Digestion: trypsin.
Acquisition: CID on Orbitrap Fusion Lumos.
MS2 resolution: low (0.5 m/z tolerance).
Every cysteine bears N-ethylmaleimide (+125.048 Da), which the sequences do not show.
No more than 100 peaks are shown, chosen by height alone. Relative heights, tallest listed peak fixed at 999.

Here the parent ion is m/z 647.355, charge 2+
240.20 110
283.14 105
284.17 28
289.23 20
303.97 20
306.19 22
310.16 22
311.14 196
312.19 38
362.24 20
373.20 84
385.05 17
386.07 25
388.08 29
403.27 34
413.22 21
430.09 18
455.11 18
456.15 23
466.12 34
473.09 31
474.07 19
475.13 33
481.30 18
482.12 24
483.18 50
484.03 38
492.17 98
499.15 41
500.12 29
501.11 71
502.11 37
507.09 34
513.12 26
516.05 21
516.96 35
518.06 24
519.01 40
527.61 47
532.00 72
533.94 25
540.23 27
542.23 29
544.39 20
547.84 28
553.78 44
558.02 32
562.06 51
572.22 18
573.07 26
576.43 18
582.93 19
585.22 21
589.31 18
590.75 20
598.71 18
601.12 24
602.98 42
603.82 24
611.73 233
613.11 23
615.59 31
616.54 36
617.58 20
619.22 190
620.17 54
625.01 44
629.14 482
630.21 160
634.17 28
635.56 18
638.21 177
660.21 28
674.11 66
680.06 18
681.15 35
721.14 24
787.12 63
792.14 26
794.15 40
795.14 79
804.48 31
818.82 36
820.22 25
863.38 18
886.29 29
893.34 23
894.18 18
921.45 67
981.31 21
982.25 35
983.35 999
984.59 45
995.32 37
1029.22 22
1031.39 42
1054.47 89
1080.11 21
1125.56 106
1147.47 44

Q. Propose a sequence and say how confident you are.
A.
* APAAPVITAEPEK, firm

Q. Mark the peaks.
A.
240.20  b3
283.14  a4
311.14  b4
373.20  y3
492.17  y9(2+)
507.09  b6
573.07  y5
611.73  y12(2+)
638.21  parent-H2O(2+)
921.45  b10
983.35  y9
1054.47  y10
1125.56  y11
1147.47  b12

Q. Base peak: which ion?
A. The annotation at m/z 983.35 is y9, which stands for the last 9 residues (PVITAEPEK), charge 1+.

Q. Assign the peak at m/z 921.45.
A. The peak at m/z 921.45 is the ion b10, which here means the first 10 residues (APAAPVITAE), charge 1+.

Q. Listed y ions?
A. y3, y5, y9, y10, y11 and y12.

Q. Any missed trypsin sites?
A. No site was missed.